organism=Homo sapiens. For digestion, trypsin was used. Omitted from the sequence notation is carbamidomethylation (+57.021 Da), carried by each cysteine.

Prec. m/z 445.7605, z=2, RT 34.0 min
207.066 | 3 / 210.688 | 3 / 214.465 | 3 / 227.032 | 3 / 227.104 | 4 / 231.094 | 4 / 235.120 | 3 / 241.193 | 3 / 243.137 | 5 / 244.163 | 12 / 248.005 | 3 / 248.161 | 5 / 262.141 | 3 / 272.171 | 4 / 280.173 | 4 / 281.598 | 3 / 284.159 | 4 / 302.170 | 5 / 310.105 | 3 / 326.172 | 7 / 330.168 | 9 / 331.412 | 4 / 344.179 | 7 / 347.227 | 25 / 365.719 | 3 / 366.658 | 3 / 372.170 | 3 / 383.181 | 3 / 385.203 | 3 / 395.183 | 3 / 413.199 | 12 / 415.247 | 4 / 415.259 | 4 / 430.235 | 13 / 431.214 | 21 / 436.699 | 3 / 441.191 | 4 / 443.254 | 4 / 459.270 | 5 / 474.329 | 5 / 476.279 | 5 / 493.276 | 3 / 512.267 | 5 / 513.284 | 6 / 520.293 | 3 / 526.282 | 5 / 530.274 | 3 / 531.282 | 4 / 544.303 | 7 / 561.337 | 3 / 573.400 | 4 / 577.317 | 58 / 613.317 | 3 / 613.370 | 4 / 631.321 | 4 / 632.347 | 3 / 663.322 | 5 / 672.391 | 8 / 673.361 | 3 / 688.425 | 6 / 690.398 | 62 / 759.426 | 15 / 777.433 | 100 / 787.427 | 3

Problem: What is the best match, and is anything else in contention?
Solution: LSITEVTK
Conf.: almost certain, 99%

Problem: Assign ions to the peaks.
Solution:
y2	248.161
int SIT-18	284.159
int SIT	302.170
int ITE-18	326.172
int TEV	330.168
int ITE	344.179
y3	347.227
b4	415.259
int SITE	431.214
y4	476.279
b5-18	526.282
b5	544.303
y5	577.317
y6-18	672.391
y6	690.398
y7-18	759.426
y7	777.433

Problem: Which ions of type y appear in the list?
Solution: y2, y3, y4, y5, y6 and y7.

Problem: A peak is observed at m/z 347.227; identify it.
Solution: The identity of the m/z 347.227 peak is y3: the last 3 residues (VTK), charge 1+.